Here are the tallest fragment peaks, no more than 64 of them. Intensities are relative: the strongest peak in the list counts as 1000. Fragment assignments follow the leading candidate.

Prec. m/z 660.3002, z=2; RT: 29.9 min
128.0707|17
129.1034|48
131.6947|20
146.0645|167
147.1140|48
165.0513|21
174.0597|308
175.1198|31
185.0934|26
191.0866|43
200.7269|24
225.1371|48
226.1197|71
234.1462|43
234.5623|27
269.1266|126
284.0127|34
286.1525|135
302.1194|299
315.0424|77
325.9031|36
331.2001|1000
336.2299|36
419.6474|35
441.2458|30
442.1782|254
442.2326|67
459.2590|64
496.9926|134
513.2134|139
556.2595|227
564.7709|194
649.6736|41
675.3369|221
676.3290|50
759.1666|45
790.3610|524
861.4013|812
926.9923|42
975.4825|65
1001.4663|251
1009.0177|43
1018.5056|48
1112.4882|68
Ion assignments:
| m/z | ion |
|---|---|
| 331.2001 | y3 |
| 861.4013 | y8 |
| 790.3610 | y7 |
| 675.3369 | y6 |
| 564.7709 | y10-NH3++ |
| 226.1197 | int(QP) |
| 442.2326 | y4-NH3 |
| 459.2590 | y4 |
| 147.1140 | y1 |
| 129.1034 | y1-H2O |
| 234.1462 | y2 |
| 441.2458 | y4-H2O |
| 185.0934 | int(PS) |
Matches: {"[Carbamyl]-MQRADSEQPSK": "90%"}
Calculated mass: 1318.5936 Da
Precursor error: -5.8 ppm
Explained intensity: 52%
Cleavages seen: 7 of 10
Species: Homo sapiens
Precursor neutral mass: 1318.586 Da
Stretches of unproven order: M1-R3, S6-E7

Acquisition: Species sampled: Homo sapiens. Proteins were cut into peptides with trypsin. The fragmentation method was HCD.